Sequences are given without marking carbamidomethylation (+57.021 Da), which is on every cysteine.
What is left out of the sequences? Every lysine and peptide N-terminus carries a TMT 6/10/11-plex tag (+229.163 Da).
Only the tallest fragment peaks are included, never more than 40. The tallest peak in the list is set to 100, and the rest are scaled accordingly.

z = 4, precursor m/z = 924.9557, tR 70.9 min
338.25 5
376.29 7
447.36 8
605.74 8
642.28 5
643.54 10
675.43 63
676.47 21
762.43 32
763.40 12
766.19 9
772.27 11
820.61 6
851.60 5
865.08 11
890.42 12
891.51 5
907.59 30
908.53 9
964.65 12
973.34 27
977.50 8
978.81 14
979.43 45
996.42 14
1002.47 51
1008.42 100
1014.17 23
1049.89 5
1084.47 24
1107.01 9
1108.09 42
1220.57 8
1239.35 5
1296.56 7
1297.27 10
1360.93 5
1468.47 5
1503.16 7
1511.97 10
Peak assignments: y4++ = 338.25; y2+ = 447.36; b14+++ = 605.74; b4+ = 642.28; b15+++ = 643.54; y4+ = 675.43; y4+ M+1 = 676.47; y5+ = 762.43; y5+ M+1 = 763.40; b19+++ = 772.27; b13++ = 851.60; b21+++ = 865.08; y6+ = 890.42; y6+ M+1 = 891.51; b22+++ or b14++ = 907.59; b15++ = 964.65; y7+ = 977.50; b24+++ = 979.43; b25+++ = 1008.42; b16++ = 1014.17; b17++ = 1049.89; b27+++ = 1084.47; b18++ = 1107.01; b28+++ = 1108.09; y9+ = 1220.57; b20++ = 1239.35; b21++ = 1296.56; b22++ = 1360.93; b24++ = 1468.47; b25++ = 1511.97
Top candidate: SSTHPQHNPNENEILVADTYDQSQSPMAK
Reliability: 99%
Not ruled out: n/a
Elemental formula: C151[13C]8H248N42[15N]2O55S | Calculated mass: 3695.7891 Da | Mass error: +1.2 ppm | Matched intensity: 78% | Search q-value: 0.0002 | Protein's organism: Homo sapiens | Observed mass: 3695.794 Da | Residues the ladder does not order: S1-H4, P5-E13, P26-M27

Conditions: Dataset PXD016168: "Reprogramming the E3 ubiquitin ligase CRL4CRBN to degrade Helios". The biological source of the sample is Homo sapiens. Sample conditions: run type: fraction series; strain: Jurkat; material: cells; health: T-cell acute lymphoblastic leukemia cell line; time: 4 hours; tmt channels: vehicle (DMSO) x3, ALV1 1 µM, ALV2 1 µM; fraction: 1. Digestion of the proteins employed trypsin. Precursors were fragmented using CID; instrument: Orbitrap Fusion Lumos. Fragment tolerance: 0.5 m/z.